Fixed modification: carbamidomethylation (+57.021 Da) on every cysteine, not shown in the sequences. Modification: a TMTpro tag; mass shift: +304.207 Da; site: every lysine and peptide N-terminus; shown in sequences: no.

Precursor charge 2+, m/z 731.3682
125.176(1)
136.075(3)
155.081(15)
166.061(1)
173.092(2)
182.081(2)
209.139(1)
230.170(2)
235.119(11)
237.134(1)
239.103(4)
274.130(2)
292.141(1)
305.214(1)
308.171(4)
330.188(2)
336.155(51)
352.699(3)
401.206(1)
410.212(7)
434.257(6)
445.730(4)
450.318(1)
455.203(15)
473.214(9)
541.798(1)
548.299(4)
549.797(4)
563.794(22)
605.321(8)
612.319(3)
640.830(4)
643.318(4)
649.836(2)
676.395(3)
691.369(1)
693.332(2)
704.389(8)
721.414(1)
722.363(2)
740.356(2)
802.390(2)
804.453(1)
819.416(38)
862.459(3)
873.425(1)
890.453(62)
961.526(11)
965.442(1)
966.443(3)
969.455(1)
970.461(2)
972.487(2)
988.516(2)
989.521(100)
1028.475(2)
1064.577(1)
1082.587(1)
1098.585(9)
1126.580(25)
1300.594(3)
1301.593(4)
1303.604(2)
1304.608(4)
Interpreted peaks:
| m/z | ion |
|---|---|
| 182.081 | y1 +Y |
| 239.103 | y2 +G |
| 336.155 | y3 +P |
| 473.214 | y4 +H |
| 643.318 | y6 +AV |
| 1028.475 | y10 |
| 434.257 | b1 +E |
| 548.299 | b2 +N |
| 605.321 | b3 +G |
| 704.389 | b4 +V |
| 819.416 | b5 +D |
| 890.453 | b6 +A |
| 989.521 | b7 +V |
| 1126.580 | b8 +H |
| 563.794 | b8++ |
| 612.319 | b9++ +P |
| 640.830 | b10++ +G |
| 455.203 | y4-H2O |
| 802.390 | b5-NH3 |
| 873.425 | b6-NH3 |
| 972.487 | b7-NH3 |
| 676.395 | a4 |
| 862.459 | a6 |
| 961.526 | a7 |
| 1098.585 | a8 |
| 722.363 | prec-H2O++ |
| 155.081 | internal PG |
| 209.139 | internal VH-CO |
| 235.119 | internal HP |
| 237.134 | internal VH |
| 292.141 | internal HPG |
| 308.171 | internal AVH |
| 136.075 | imm. Y |
| 305.214 | tag ion |
Peptide call: ENGVDAVHPGY
ID confidence: 0.99
PTMs: only the fixed ones; Explained intensity: 87%; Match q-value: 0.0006; Observed mass: 1460.722 Da

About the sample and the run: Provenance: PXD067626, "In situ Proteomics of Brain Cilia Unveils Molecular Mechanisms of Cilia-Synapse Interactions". Sample origin: Mus musculus. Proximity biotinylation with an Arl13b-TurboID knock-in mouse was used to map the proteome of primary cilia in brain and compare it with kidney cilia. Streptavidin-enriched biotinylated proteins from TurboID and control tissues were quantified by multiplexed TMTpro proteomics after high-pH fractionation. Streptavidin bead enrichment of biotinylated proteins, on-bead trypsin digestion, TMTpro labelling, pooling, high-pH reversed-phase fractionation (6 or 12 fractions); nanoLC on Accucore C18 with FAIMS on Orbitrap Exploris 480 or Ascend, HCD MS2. Experimental condition: extract: streptavidin-enriched biotinylated proteins; fraction: fraction 2. Digestion: trypsin. The spectra were recorded with HCD fragmentation.